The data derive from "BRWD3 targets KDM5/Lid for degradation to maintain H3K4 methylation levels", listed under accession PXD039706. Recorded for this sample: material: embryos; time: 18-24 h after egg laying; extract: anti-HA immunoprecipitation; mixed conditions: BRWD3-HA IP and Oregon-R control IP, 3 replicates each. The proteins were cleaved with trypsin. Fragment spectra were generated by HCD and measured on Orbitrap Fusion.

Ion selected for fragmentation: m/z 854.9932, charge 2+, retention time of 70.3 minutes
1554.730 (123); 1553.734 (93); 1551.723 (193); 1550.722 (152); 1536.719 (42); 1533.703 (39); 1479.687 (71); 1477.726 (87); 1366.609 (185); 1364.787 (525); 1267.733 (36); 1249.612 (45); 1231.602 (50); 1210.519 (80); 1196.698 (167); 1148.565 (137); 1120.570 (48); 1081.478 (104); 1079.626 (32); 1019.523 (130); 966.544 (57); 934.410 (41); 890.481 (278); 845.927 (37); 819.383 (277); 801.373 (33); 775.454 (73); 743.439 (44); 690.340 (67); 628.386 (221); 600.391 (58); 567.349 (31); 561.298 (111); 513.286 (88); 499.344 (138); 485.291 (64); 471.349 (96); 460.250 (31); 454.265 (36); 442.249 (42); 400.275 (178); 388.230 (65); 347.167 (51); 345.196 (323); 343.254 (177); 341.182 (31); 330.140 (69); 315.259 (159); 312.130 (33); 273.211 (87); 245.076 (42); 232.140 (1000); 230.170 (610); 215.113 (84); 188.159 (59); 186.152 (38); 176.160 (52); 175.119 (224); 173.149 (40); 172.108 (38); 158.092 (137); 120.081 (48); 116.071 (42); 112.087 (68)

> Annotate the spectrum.
112.09  imm(R-17)
158.09  y1-17
175.12  y1
230.17  whole tag
341.18  internal PGSV
345.20  b1
388.23  y3
442.25  b2
454.27  internal PGSVI
485.29  a3
513.29  b3
567.35  internal PGSVIL
743.44  y6
966.54  b8
1079.63  b9
1196.70  y11
1267.73  y12
1364.79  y13

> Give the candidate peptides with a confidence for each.
[TMT6plex]-DPAPGSVILLENVR
Conf.: near certain, 99%